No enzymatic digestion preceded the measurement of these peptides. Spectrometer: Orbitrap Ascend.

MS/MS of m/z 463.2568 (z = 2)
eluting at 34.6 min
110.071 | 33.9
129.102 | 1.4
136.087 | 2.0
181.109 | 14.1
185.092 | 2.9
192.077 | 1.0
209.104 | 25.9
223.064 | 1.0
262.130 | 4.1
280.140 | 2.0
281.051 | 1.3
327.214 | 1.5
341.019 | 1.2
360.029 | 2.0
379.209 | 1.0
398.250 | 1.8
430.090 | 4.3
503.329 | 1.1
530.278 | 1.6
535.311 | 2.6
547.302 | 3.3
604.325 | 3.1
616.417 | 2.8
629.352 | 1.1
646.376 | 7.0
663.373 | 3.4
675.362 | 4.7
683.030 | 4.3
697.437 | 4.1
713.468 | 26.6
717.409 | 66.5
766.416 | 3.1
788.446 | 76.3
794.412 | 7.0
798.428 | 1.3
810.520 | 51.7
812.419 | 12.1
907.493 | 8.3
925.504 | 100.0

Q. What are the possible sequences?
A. {"HAAVRQML": "99%"}

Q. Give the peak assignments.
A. imm H 110.07, a(2)+ 181.11, b(2)+ 209.10, b(3)-H2O+ 262.13, b(3)+ 280.14, internal-AVR 327.21, b(4)+ 379.21, internal-AAVR 398.25, y(4)-NH3+ 530.28, b(5)+ 535.31, y(4)+ 547.30, y(5)+ 646.38, b(6)+ 663.37, y(6)+ 717.41, a(7)+ 766.42, y(7)+ 788.45, b(7)+ 794.41, p+ 925.50

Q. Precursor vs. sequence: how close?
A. The calculated m/z is 463.2555, so the error is +2.9 ppm.

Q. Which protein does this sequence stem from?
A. Dedicator of cytokinesis protein 10 (DOCK10, Q96BY6), residues 448 to 455.

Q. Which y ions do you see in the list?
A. y4, y5, y6 and y7.

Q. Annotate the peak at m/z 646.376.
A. Assignment for m/z 646.376: y(5)+, i.e. the last 5 residues (VRQML), charge 1+.